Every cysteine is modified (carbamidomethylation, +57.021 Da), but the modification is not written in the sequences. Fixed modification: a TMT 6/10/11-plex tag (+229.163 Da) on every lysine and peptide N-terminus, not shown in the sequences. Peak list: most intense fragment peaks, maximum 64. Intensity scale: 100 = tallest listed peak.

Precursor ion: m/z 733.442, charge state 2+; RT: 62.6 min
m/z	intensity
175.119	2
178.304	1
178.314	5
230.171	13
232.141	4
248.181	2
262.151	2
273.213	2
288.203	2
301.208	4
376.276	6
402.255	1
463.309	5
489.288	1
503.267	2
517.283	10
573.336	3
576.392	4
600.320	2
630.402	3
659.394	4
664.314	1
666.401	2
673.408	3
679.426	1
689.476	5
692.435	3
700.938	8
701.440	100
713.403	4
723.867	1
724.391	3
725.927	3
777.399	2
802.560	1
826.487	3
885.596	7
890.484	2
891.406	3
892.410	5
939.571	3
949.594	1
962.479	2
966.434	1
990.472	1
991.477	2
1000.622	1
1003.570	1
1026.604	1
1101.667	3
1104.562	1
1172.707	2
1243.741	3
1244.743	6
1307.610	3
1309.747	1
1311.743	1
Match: ATDM(+15.99)ILLSK [99%]
Elemental formula: C59[13C]8H118N12[15N]2O19S
Monoisotopic mass: 1464.8627 Da
Bonds covered: 8 of 8
Observed mass: 1464.869 Da
Ion assignments:
- cleaved tag, 230.171
- a1+, 273.213
- b1+, 301.208
- y1+, 376.276
- b2+, 402.255
- y2+, 463.309
- a3+, 489.288
- b3+, 517.283
- y3+, 576.392
- b4-CH4SO+, 600.320
- b4+, 664.314
- y4+, 689.476
- p-CH4SO++, 701.440
- b5-CH4SO+, 713.403
- b5+, 777.399
- y5+, 802.560
- b6-CH4SO+, 826.487
- y6-CH4SO+, 885.596
- b6+, 890.484
- b7-CH4SO+, 939.571
- y6+, 949.594
- y7-CH4SO+, 1000.622
- b7+, 1003.570
- b8-CH4SO+, 1026.604
- y8-CH4SO+, 1101.667
Probably co-isolated: GTDCLDVLEGR/2 at m/z 732.37, with y1+ 175.119, y2+ 232.141, b3+ 503.267, y5+ 573.336, b6+ 891.406, b7+ 990.472

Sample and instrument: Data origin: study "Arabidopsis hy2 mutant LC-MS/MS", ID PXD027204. Sample species: Arabidopsis thaliana. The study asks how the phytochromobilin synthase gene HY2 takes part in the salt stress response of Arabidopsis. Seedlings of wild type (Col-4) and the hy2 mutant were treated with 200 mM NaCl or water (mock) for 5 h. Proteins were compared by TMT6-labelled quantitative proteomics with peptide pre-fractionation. Sample conditions: strain: Col-4; material: seedlings; genotype: wild type; medium: half-strength Murashige and Skoog, 1% sucrose, agar; fraction: 5. Enzymatic digestion was performed using trypsin. Fragmentation was carried out by HCD, with Orbitrap Fusion Lumos as the instrument.